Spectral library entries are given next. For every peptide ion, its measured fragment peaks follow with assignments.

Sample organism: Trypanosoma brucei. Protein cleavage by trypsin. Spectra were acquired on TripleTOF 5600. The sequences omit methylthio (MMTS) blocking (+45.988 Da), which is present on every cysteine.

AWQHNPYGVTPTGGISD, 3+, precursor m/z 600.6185
134.046 18 y1
136.077 18 imm(Y)
221.078 87 y2
261.085 14
313.153 24 internal PTGG
315.159 12
318.114 17
373.254 13
398.244 17
453.174 15
481.178 13
488.320 15
510.314 30
513.258 18
521.211 16
527.266 20 b9^2
578.272 14
587.374 15
614.312 13
623.391 16
637.286 31 b5
646.300 19 y7
720.452 100
720.456 16
721.447 13
734.346 12 b6
747.345 19 y8
801.519 12
869.401 13 a7
897.401 13 b7
915.545 18
954.414 23 b8
986.596 48
1002.543 17
1053.489 39 b9
1136.511 19 b10-H2O
1154.539 42 b10
1466.671 55 b14
1551.779 17 a15
1579.764 34 b15
Probability correct: 0.99

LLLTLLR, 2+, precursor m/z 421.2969
199.182 15 a2
227.178 21 b2
271.175 1 y2-NH3
288.204 2 y2
308.218 2 y5^2
310.212 1
340.258 4 b3
401.290 5 y3
412.295 3 p-H2O^2
441.305 1 b4
502.336 26 y4
597.408 4 y5-H2O
615.421 100 y5
672.401 1
728.510 13 y6
Probability correct: 0.99

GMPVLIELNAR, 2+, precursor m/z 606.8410
113.071 4
120.079 9
161.075 4 a2
169.133 13 internal PV-CO
175.118 5 y1
189.071 4 b2
197.128 12 internal PV
286.126 10 b3
310.212 12 internal PVL
323.091 32
357.192 5 a4
360.198 7 y3
367.240 4
385.192 5 b4
401.171 4
422.272 4
423.301 4 internal PVLI
459.135 4
473.283 13 y4
479.190 8
498.277 12 b5
512.810 100 y9^2
597.777 4
602.328 36 y5
611.367 7 b6
715.406 60 y6
734.385 6
735.387 8
767.841 7
817.401 5
828.492 93 y7
829.507 14 y7 iso1
859.326 9
860.315 8
890.381 7
927.556 24 y8
956.373 62
1024.625 29 y9
1212.212 4
1212.672 25 p
Probability correct: 0.99

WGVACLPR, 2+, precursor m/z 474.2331
130.065 6
159.091 15 imm(W)
170.061 8
199.087 3
213.158 3
227.082 10
244.109 29 b2
255.145 8 y2-NH3
258.165 2
259.176 4
272.170 10 y2
298.153 4
315.178 3 a3
326.155 7
343.174 20 b3
385.250 13 y3
414.207 8 b4
447.249 3
449.851 3
450.181 3
456.224 4
469.264 2
485.283 4
522.298 2
525.309 3
534.249 31 y4
546.178 10
586.338 8
605.286 100 y5
621.368 2
667.238 3
704.358 33 y6
734.448 5
735.451 6
761.380 78 y7
762.375 13 y7 iso1
816.390 9
831.365 3
902.426 3
930.428 53
Probability correct: 0.99

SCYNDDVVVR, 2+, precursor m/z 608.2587
136.077 16 imm(Y)
161.038 7
175.120 11 y1
209.044 12 a2
237.036 16 b2
274.187 11 y2
278.112 8 internal YN
285.077 6
320.119 5
373.256 25 y3
393.142 4 internal YND
400.103 10 b3
472.322 17 y4
485.284 4
490.244 25 y8^2
508.162 3 internal YNDD
514.138 5 b4
587.353 33 y5
599.260 3 p-H2O^2
599.749 7 p-NH3^2
629.166 3 b5
646.367 4
702.378 57 y6
727.161 4 b6-NH3
799.389 8 y7-NH3
816.421 100 y7
817.413 7 y7 iso1
826.236 5 b7-NH3
827.380 3
832.436 11
843.257 4 b7
942.328 6 b8
962.460 8 y8-NH3
979.482 84 y8
1041.389 4 b9
1128.485 4 y9
1208.525 3
1215.666 9
1435.650 9
1635.791 4
Probability correct: 0.99